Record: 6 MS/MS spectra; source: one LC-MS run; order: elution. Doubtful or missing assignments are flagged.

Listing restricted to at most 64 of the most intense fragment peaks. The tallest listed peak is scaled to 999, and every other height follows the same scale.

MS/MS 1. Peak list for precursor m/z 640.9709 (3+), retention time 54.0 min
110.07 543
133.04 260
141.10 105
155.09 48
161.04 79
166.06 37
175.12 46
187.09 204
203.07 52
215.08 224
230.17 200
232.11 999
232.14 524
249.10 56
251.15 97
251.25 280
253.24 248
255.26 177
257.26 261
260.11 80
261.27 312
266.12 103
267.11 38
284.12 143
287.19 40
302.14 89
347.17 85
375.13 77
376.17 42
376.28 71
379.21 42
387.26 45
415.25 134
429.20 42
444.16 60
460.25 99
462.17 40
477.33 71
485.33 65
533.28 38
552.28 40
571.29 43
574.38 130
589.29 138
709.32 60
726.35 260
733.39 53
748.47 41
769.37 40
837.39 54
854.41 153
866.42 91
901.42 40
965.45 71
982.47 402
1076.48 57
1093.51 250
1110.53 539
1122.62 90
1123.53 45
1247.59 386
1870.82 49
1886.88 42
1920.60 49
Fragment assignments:
| m/z | ion |
|---|---|
| 175.12 | y1 |
| 232.14 | y2 |
| 347.17 | y3 |
| 460.25 | y4 |
| 589.29 | y5 |
| 726.35 | y6 |
| 854.41 | y7 |
| 982.47 | y8 |
| 1110.53 | y9 |
| 1247.59 | y10 |
| 260.11 | b2 |
| 375.13 | b3 |
| 462.17 | b4 |
| 571.29 | y5-H2O |
| 709.32 | y6-NH3 |
| 837.39 | y7-NH3 |
| 965.45 | y8-NH3 |
| 1093.51 | y9-NH3 |
| 444.16 | b4-H2O |
| 133.04 | a1 |
| 232.11 | a2 |
| 203.07 | internal DS |
| 249.10 | internal HE-H2O |
| 251.15 | internal LH |
| 266.12 | internal HQ |
| 267.11 | internal HE |
| 284.12 | internal VDS-H2O |
| 302.14 | internal VDS |
| 379.21 | internal LHQ |
| 110.07 | immonium H |
Proposed sequence: C[Carbamidomethyl]VDSVLHQQQHEIDGR
Chance of being right: 0.99
Mods: carbamidomethylation on C1
Cleavages seen: 13 of 15
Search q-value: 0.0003
Stretches of unproven order: C1-V2, V5-L6

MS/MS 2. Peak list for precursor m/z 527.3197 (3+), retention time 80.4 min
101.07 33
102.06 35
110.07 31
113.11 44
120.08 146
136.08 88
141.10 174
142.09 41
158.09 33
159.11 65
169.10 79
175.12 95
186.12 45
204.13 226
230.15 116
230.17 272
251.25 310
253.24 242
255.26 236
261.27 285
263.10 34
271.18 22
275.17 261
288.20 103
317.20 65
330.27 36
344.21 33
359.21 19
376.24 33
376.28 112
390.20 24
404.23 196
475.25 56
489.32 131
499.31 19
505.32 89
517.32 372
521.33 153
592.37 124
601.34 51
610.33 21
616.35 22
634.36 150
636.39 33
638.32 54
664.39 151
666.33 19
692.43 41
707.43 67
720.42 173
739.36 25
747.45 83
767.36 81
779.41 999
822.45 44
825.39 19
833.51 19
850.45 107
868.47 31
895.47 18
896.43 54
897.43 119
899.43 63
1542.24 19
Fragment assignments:
| m/z | ion |
|---|---|
| 376.28 | y1 |
| 505.32 | y2 |
| 634.36 | y3 |
| 747.45 | y4 |
| 521.33 | b2 |
| 592.37 | b3 |
| 720.42 | b4 |
| 833.51 | b5 |
| 616.35 | y3-H2O |
| 330.27 | a1 |
| 692.43 | a4 |
| 101.07 | immonium Q |
| 102.06 | immonium E |
| 136.08 | immonium Y |
| 230.17 | intact tag |
Proposed sequence: K[TMT6plex]YAQIIEEK[TMT6plex]
Chance of being right: 0.98
Mods: a TMT 6/10/11-plex tag on K1 and a TMT 6/10/11-plex tag on K9
Cleavages seen: 7 of 8
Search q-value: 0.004
Stretches of unproven order: K1-Y2

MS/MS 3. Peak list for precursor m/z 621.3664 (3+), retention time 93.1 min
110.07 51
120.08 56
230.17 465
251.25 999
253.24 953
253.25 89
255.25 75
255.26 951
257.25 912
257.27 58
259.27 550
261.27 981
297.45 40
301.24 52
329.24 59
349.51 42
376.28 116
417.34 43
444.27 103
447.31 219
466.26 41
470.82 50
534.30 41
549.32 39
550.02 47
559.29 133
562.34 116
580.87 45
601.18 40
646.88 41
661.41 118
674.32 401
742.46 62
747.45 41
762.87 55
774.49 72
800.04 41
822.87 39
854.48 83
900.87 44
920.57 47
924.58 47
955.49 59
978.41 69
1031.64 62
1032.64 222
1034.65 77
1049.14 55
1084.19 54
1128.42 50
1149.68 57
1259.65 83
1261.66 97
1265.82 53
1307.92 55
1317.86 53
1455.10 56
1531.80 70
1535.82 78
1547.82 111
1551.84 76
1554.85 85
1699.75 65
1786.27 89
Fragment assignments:
| m/z | ion |
|---|---|
| 376.28 | y1 |
| 447.31 | y2 |
| 562.34 | y3 |
| 661.41 | y4 |
| 774.49 | y5 |
| 329.24 | b1 |
| 444.27 | b2 |
| 559.29 | b3 |
| 674.32 | b4 |
| 301.24 | a1 |
| 230.17 | intact tag |
Proposed sequence: [TMT6plex]-VDDN[Deamidated]GK[TMT6plex]IVDAK[TMT6plex]
Chance of being right: 0.90
Mods: a TMT 6/10/11-plex tag on the N-terminus, deamidation on N4, a TMT 6/10/11-plex tag on K6 and a TMT 6/10/11-plex tag on K11
Cleavages seen: 9 of 10
Stretches of unproven order: G5-K6

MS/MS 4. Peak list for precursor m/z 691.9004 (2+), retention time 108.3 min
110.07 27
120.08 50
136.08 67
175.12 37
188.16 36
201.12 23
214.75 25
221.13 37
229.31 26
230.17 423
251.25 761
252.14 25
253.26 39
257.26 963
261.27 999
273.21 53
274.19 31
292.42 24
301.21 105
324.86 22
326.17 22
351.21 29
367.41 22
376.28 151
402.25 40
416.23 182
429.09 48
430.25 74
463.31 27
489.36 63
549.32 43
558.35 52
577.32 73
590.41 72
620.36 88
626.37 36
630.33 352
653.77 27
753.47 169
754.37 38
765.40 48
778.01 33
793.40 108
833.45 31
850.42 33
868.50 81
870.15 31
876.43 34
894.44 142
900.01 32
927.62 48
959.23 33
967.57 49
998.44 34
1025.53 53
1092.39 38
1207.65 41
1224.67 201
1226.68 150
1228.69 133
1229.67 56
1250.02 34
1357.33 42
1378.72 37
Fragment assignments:
| m/z | ion |
|---|---|
| 376.28 | y1 |
| 489.36 | y2 |
| 590.41 | y3 |
| 753.47 | y4 |
| 868.50 | y5 |
| 967.57 | y6 |
| 301.21 | b1 |
| 416.23 | b2 |
| 630.33 | b4 |
| 793.40 | b5 |
| 894.44 | b6 |
| 876.43 | b6-H2O |
| 273.21 | a1 |
| 765.40 | a5 |
| 136.08 | immonium Y |
| 230.17 | intact tag |
Proposed sequence: [TMT6plex]-AN[Deamidated]VDYTLK[TMT6plex]
Chance of being right: 0.99
Mods: a TMT 6/10/11-plex tag on the N-terminus, deamidation on N2 and a TMT 6/10/11-plex tag on K8
Cleavages seen: 7 of 7
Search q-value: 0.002
Stretches of unproven order: none

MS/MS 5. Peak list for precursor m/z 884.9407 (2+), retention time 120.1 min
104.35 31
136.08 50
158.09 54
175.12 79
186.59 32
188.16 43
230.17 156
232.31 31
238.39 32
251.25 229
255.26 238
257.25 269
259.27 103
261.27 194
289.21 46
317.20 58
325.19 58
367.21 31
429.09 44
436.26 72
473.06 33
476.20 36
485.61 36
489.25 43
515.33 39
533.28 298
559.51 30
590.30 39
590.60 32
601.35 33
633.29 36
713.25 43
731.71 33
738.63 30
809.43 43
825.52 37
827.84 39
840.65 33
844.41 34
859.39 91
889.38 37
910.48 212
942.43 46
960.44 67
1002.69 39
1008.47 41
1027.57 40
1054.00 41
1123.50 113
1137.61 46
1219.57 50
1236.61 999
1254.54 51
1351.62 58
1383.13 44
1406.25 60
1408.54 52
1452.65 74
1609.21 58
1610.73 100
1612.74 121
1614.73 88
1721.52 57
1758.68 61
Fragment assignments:
| m/z | ion |
|---|---|
| 175.12 | y1 |
| 515.33 | y4 |
| 809.43 | y6 |
| 910.48 | y7 |
| 1236.61 | y11 |
| 1351.62 | y12 |
| 317.20 | b1 |
| 533.28 | b3 |
| 590.30 | b4 |
| 859.39 | b7 |
| 960.44 | b8 |
| 1123.50 | b9 |
| 1254.54 | b10 |
| 158.09 | y1-NH3 |
| 1008.47 | y8-NH3 |
| 1219.57 | y11-NH3 |
| 942.43 | b8-H2O |
| 289.21 | a1 |
| 136.08 | immonium Y |
| 230.17 | intact tag |
Proposed sequence: [TMT6plex]-STN[Deamidated]GPGDTYMLQVR
Chance of being right: 0.99
Mods: a TMT 6/10/11-plex tag on the N-terminus and deamidation on N3
Cleavages seen: 9 of 13
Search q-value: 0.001
Stretches of unproven order: P5-D7, L11-V13

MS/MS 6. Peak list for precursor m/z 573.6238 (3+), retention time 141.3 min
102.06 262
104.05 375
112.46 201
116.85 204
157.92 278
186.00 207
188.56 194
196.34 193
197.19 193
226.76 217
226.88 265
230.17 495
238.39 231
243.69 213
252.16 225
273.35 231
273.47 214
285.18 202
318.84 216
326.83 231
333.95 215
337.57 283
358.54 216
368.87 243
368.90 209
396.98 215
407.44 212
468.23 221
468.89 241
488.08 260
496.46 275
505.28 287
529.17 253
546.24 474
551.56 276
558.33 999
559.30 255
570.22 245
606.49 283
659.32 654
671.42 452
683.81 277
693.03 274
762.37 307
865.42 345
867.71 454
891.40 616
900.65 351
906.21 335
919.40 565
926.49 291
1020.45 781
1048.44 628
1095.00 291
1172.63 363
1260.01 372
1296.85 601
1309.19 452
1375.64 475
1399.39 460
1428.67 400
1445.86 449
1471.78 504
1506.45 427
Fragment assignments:
| m/z | ion |
|---|---|
| 558.33 | y5 |
| 671.42 | y6 |
| 546.24 | b4 |
| 659.32 | b5 |
| 919.40 | b7 |
| 1048.44 | b8 |
| 891.40 | a7 |
| 1020.45 | a8 |
| 102.06 | immonium E |
| 104.05 | immonium M |
Proposed sequence: MREELMEELAALQR
Chance of being right: 0.80

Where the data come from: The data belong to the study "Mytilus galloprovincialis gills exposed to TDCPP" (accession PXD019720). Species of origin: Mytilus galloprovincialis. Experimental condition: run type: fraction series; material: gills; mixed conditions: control, solvent control (acetone) and TDCPP 10 µg/L at 7 and 28 days; extract: high pH reversed-phase peptide fraction; fraction: fraction 3. enzyme=trypsin. The mass spectrometer was LTQ Orbitrap Elite.